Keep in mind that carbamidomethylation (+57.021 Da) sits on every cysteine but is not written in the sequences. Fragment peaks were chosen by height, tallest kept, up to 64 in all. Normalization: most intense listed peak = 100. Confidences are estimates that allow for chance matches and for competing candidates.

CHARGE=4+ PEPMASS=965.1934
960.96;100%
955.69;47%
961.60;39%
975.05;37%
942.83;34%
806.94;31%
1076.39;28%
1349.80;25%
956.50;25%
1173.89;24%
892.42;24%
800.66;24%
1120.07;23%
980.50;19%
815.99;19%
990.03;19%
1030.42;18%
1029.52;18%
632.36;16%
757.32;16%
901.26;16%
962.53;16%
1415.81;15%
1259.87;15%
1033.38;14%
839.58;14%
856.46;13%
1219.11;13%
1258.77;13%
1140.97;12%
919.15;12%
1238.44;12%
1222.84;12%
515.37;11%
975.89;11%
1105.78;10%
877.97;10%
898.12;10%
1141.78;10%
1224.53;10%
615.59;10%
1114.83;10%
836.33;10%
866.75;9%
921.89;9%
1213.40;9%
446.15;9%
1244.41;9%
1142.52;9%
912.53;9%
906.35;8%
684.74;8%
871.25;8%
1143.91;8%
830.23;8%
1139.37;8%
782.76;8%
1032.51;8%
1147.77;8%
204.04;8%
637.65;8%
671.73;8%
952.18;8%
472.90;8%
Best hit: EGNEAVYRPTCHYAYHPANDAVLSLHEMWGNAGK
Reliability: 0.99
Competing matches: none
Mods: only the fixed ones | Calculated mass: 3856.7475 Da | Error: -0.8 ppm | Bonds covered: 15 of 33 | Neutral mass: 3856.744 Da | Stretches of unproven order: E1-E4, V6-H12, Y15-H16, P17-D20, A21-V22, E27-M28, G30-A32, G33-K34
Fragment ions: 204.04 = y2 | 446.15 = y5 | 515.37 = y9²⁺ | 615.59 = y11²⁺ | 632.36 = y6 | 637.65 = y18³⁺ | 671.73 = y12²⁺ | 782.76 = b20³⁺ | 839.58 = b22³⁺ | 892.42 = y8 | 906.35 = b24³⁺ or b15²⁺ | 955.69 = y18²⁺ | 960.96 = precursor-H2O⁴⁺ | 975.05 = b16²⁺ | 1029.52 = y9 | 1076.39 = b28³⁺ | 1105.78 = y20²⁺ | 1120.07 = y29³⁺ | 1140.97 = y21²⁺ | 1142.52 = y10 | 1143.91 = y30³⁺ | 1173.89 = b20²⁺ | 1222.84 = y22²⁺ | 1258.77 = b22²⁺ | 1349.80 = b24-H2O²⁺

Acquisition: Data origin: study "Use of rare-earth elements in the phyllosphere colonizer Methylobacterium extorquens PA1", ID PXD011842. Taxon: Methylorubrum extorquens PA1. Sample details: strain: PA1; material: bacterial cells; setting: in planta (Arabidopsis thaliana phyllosphere). Peptides were generated by digestion with trypsin. Spectra were acquired by HCD fragmentation; the instrument was Orbitrap Fusion. MS2 resolution: low (0.5 m/z tolerance).